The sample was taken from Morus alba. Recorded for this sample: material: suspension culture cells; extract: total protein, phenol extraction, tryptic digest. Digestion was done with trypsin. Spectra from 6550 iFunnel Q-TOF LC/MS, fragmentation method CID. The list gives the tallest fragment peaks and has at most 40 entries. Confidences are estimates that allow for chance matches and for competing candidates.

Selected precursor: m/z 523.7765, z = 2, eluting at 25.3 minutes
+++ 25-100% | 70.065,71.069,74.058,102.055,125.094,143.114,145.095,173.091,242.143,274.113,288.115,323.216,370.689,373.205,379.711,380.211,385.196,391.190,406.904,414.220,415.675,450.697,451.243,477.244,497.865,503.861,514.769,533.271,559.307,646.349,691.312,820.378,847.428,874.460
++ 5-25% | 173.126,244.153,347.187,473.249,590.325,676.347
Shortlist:
- TADIIQETR (99%)
PTMs: none
Molecular formula: C43H75N13O17
Calculated monoisotopic mass: 1045.5404 Da
Intensity explained: 30%
Backbone bonds with an ion: 5 of 8
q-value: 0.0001
Protein match: Uncharacterized protein (L484_022779, W9SCF8)
Peak labels:
  533.271 y4
  646.349 y5
  874.460 y7
  473.249 y8++
  173.091 b2
  288.115 b3
  145.095 a2
  514.769 parent-H2O++
  102.055 immonium E